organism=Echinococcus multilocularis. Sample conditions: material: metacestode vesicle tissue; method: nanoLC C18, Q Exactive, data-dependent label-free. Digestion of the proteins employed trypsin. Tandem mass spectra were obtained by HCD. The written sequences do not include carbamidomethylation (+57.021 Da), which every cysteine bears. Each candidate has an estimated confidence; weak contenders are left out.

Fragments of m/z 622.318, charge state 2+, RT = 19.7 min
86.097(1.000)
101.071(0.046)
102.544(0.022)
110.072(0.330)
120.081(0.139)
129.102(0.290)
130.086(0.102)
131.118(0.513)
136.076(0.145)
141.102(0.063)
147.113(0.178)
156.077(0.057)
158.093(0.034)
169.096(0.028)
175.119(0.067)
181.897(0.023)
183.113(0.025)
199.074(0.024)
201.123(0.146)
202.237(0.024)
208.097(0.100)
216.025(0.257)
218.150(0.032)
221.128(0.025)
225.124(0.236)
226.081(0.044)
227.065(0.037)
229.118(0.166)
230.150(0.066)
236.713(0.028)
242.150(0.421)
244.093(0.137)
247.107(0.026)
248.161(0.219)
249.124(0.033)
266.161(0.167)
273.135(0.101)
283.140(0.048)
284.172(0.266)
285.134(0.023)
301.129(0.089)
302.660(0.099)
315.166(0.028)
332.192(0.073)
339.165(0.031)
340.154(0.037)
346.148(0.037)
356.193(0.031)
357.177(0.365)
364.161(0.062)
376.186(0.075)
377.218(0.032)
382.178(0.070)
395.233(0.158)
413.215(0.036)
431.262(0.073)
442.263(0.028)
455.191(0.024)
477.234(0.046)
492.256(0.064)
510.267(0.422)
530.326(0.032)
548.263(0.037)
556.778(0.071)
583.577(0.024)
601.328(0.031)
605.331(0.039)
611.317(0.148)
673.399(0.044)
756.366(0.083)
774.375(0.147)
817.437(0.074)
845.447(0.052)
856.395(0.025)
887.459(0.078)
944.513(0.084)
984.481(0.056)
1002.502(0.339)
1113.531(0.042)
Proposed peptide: LQDIYTPEHK - 99%
Mods: none; Protein: Innexin (inx, A0A068Y4N3); Position in protein: 341-350; Species: Echinococcus multilocularis; Order taken from the database: L1-Q2
Marked peaks: Imm-L/I at 86.10, Imm-Q at 101.07, Imm-H at 110.07, y1-H2O at 129.10, y1-NH3 at 130.09, Imm-Y at 136.08, y1 at 147.11, int(DI-CO) at 201.12, b2-NH3 at 225.12, int(DI) at 229.12, b2 at 242.15, int(QD) at 244.09, y2-H2O at 266.16, y2 at 284.17, b3-H2O at 339.17, b3-NH3 at 340.15, int(PEH-H2O) at 346.15, b3 at 357.18, int(PEH) at 364.16, y3 at 413.22, y4-H2O at 492.26, y4 at 510.27, y9-H2O²⁺ at 556.78, y5 at 611.32, y6-H2O at 756.37, y6 at 774.38, y7 at 887.46, y8-H2O at 984.48, y9-NH3 at 1113.53
Another precursor seems to contribute: IQNAGTEVVNAK, 2+, precursor 622.34. Ions: y2 at 218.15, y3 at 332.19, b3 at 356.19, y4 at 431.26, y5 at 530.33, y8 at 817.44